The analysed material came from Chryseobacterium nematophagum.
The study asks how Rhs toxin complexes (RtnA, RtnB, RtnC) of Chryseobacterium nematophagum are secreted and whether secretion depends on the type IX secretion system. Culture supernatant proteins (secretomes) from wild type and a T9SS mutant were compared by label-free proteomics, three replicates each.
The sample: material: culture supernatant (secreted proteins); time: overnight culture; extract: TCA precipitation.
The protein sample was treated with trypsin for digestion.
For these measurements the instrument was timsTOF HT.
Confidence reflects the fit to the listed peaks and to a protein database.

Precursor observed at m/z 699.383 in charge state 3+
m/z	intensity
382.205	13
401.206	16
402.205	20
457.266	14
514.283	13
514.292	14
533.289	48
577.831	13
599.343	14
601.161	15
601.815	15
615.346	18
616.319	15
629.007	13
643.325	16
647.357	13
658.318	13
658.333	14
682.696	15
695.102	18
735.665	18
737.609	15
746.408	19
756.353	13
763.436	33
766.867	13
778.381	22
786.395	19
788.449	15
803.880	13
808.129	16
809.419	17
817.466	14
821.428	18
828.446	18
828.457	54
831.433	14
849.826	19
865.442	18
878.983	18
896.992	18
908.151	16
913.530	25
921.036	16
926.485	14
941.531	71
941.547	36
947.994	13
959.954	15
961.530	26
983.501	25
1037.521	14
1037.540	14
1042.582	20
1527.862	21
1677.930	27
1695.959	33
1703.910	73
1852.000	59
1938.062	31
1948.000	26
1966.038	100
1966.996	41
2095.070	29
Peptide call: SAELLKDALTQYKLEFNL
Estimated confidence: 99%
Next best: -
Elemental formula: C96H154N22O30
Share of listed intensity explained: 29%
Cleavages seen: 9 of 17
Observed mass: 2095.127 Da
Residues whose order the peaks leave open: S1-A2, E3-L4, K6-A8, K13-E15, F16-L18
Fragment annotation:
382.205	13	?
401.206	16	b4
402.205	20	?
457.266	14	?
514.283	13	b5
514.292	14	?
533.289	48	?
577.831	13	?
599.343	14	?
601.161	15	?
601.815	15	?
615.346	18	?
616.319	15	?
629.007	13	?
643.325	16	?
647.357	13	?
658.318	13	?
658.333	14	?
682.696	15	?
695.102	18	?
735.665	18	?
737.609	15	?
746.408	19	y6-NH3
756.353	13	?
763.436	33	y6
766.867	13	?
778.381	22	?
786.395	19	?
788.449	15	?
803.880	13	?
808.129	16	?
809.419	17	?
817.466	14	?
821.428	18	?
828.446	18	b8
828.457	54	?
831.433	14	?
849.826	19	?
865.442	18	?
878.983	18	?
896.992	18	?
908.151	16	?
913.530	25	a9
921.036	16	?
926.485	14	y7
941.531	71	b9
941.547	36	?
947.994	13	?
959.954	15	?
961.530	26	?
983.501	25	?
1037.521	14	y8-NH3
1037.540	14	?
1042.582	20	b10
1527.862	21	?
1677.930	27	y14-H2O
1695.959	33	y14
1703.910	73	b15
1852.000	59	?
1938.062	31	y16
1948.000	26	b17-NH3
1966.038	100	?
1966.996	41	?
2095.070	29	?